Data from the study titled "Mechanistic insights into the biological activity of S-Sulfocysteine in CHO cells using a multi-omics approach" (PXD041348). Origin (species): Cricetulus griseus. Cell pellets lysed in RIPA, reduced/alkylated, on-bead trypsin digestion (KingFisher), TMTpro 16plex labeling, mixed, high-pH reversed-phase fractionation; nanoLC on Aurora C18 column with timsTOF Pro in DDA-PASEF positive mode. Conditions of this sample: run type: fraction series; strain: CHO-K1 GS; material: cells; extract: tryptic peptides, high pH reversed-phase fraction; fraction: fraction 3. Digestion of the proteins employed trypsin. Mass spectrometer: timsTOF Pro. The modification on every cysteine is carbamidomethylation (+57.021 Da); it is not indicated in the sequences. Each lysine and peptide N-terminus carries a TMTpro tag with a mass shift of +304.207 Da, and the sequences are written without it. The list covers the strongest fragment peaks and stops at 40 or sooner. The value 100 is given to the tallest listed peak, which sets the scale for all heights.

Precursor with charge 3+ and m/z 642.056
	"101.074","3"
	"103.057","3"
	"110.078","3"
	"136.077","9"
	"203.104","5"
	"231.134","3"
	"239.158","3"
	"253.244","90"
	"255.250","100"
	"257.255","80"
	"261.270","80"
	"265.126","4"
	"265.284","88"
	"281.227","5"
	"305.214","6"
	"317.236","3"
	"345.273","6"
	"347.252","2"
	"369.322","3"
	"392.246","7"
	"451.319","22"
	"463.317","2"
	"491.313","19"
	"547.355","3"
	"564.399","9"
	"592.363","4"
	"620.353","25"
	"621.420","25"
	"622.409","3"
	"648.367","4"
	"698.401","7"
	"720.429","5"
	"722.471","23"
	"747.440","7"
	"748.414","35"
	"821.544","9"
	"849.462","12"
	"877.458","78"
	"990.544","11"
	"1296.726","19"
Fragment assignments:
cleaved tag	305.214
b1	392.246
y1	451.319
a2	463.317
b2	491.313
y2	564.399
a3	592.363
b3	620.353
y3	621.420
y4	722.471
b4	748.414
y5	821.544
a5	849.462
b5	877.458
b6	990.544
Possible peptides: {"SVEQEILVTGIK": "99%"}
PTMs: only the fixed ones
Elemental formula: C74[13C]14H152N16[15N]4O26
Calculated monoisotopic mass: 1923.1538 Da
Intensity explained: 35%
Cleavages seen: 11 of 11
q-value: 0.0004
Specificity: one end was not made by the enzyme
Residues the ladder does not order: none